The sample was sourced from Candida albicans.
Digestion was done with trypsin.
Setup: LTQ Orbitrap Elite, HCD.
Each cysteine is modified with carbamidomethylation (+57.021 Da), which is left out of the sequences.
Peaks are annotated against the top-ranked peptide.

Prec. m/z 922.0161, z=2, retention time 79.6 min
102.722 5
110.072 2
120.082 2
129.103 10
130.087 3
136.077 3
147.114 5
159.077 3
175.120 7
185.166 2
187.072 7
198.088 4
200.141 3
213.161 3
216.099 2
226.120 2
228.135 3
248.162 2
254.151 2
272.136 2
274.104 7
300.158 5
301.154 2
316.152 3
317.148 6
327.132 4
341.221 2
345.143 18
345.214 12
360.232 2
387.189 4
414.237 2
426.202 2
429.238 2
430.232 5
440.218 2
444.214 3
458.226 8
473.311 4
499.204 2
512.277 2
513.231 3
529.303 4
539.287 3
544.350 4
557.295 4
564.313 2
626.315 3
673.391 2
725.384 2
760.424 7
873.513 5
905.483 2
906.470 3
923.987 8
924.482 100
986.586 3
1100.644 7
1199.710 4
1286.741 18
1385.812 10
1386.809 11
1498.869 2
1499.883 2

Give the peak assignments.
m/z 147.11: y1
m/z 248.16: y2
m/z 345.21: y3
m/z 473.31: y4
m/z 544.35: y5
m/z 673.39: y6
m/z 760.42: y7
m/z 873.51: y8
m/z 986.59: y9
m/z 1100.64: y10
m/z 1199.71: y11
m/z 1286.74: y12
m/z 1385.81: y13
m/z 159.08: b2
m/z 216.10: b3
m/z 345.14: b4
m/z 458.23: b5
m/z 557.30: b6
m/z 129.10: y1-H2O
m/z 130.09: y1-NH3
m/z 198.09: b3-H2O
m/z 327.13: b4-H2O
m/z 440.22: b5-H2O
m/z 539.29: b6-H2O
m/z 626.32: b7-H2O
m/z 725.38: b8-H2O
m/z 317.15: a4
m/z 430.23: a5
m/z 529.30: a6
m/z 274.10: int SGE
m/z 300.16: int GEI
m/z 301.15: int SVN
m/z 341.22: int NII
m/z 387.19: int SGEI
m/z 414.24: int SVNI
m/z 429.24: int EIVS
m/z 1386.81: y13 isotope

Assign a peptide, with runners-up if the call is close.
ASGEIVSVNIISEAKPTK (0.99)